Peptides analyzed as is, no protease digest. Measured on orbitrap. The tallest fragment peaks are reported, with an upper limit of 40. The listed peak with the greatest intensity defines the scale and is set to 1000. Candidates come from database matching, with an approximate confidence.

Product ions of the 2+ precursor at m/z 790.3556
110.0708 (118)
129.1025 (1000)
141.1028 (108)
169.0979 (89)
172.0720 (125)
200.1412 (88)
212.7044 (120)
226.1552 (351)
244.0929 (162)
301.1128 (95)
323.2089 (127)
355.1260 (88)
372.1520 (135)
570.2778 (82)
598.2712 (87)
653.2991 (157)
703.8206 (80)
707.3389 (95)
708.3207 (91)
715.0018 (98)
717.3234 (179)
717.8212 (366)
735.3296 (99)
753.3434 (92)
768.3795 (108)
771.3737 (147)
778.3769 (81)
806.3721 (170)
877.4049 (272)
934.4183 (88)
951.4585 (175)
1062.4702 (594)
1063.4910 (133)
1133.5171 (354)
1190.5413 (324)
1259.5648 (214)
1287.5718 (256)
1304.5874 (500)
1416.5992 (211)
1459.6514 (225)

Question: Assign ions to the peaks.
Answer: 598.27 b6, 735.33 b7, 806.37 b8, 877.40 b9, 934.42 b10, 1062.47 b11, 1133.52 b12, 1190.54 b13, 1304.59 b14, 717.32 b15++, 372.15 y4-H2O, 1287.57 b14-NH3, 1416.60 b15-NH3, 708.32 b15-H2O++, 570.28 a6, 707.34 a7, 778.38 a8, 172.07 int(GN), 244.09 int(NE), 301.11 int(GNE), 110.07 immonium H

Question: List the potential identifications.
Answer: FGQGAHHAAGQAGNEAG
Estimated probability: 99%

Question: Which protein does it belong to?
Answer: Suprabasin (SBSN, Q6UWP8), residues 242 to 258.

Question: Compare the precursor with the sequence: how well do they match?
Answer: Calculated m/z: 790.3535; error: +2.7 ppm.

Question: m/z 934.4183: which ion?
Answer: Ion: b10. m/z: 934.4183. Corresponds to the first 10 residues (FGQGAHHAAG), charge 1+.